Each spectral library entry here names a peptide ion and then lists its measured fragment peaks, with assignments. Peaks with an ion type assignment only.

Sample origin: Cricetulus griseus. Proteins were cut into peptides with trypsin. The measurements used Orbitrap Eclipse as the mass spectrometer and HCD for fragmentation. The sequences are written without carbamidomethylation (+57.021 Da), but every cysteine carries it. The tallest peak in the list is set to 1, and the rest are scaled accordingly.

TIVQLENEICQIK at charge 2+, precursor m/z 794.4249
187.144[1.00] (a2)
197.128[0.08] (b2-H2O)
214.155[0.04] (QL-CO internal)
215.138[0.76] (b2)
228.134[0.46] (VQ internal)
242.150[0.04] (QL internal)
260.197[0.10] (y2)
296.196[0.03] (b3-H2O)
314.207[0.13] (b3)
341.218[0.08] (IVQ internal)
370.245[0.04] (y3-H2O)
388.258[0.05] (y3)
424.257[0.04] (b4-H2O)
442.264[0.13] (b4)
485.237[0.03] (QLEN internal)
548.285[0.32] (y4)
555.349[0.04] (b5)
628.818[0.18] (y10-H2O^2)
637.824[0.03] (y10^2)
661.373[0.17] (y5)
790.410[0.11] (y6)
904.456[0.38] (y7)
1015.479[0.09] (y8-H2O)
1016.469[0.05] (y8-NH3)
1033.495[0.61] (y8)
1146.575[0.72] (y9)
1256.621[0.06] (y10-H2O)
1257.616[0.21] (y10-NH3)
1274.639[0.35] (y10)
1373.707[0.32] (y11)
Certainty: almost certain

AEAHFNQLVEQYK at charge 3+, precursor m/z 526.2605
173.092[0.33] (a2)
201.087[0.12] (b2)
310.176[0.30] (y2)
335.650[0.15] (b6^2)
338.145[0.10] (EAH internal)
357.177[0.16] (VEQ internal)
399.681[0.15] (b7^2)
409.181[0.15] (b4)
420.222[0.08] (y3-H2O)
421.207[0.09] (y3-NH3)
438.232[0.11] (y3)
549.265[0.20] (y4-H2O)
556.253[0.14] (b5)
567.277[0.56] (y4)
666.343[1.00] (y5)
670.290[0.25] (b6)
779.427[0.27] (y6)
798.350[0.66] (b7)
911.434[0.14] (b8)
1168.592[0.08] (y9)
Certainty: almost certain

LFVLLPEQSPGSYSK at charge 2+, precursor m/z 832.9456
199.180[0.03] (LL-CO internal)
213.159[0.07] (VL internal)
227.174[0.06] (LL internal)
233.164[0.19] (a2)
247.144[0.04] (FV internal)
261.159[0.37] (b2)
326.243[0.07] (VLL internal)
360.227[0.48] (b3)
445.317[0.09] (a4)
473.311[0.25] (b4)
540.252[0.12] (y10^2)
638.313[0.26] (y6)
853.408[0.04] (y8)
982.450[0.04] (y9)
1061.488[0.04] (y10-H2O)
1062.481[0.05] (y10-NH3)
1079.497[1.00] (y10)
1192.583[0.16] (y11)
1305.665[0.09] (y12)
Certainty: almost certain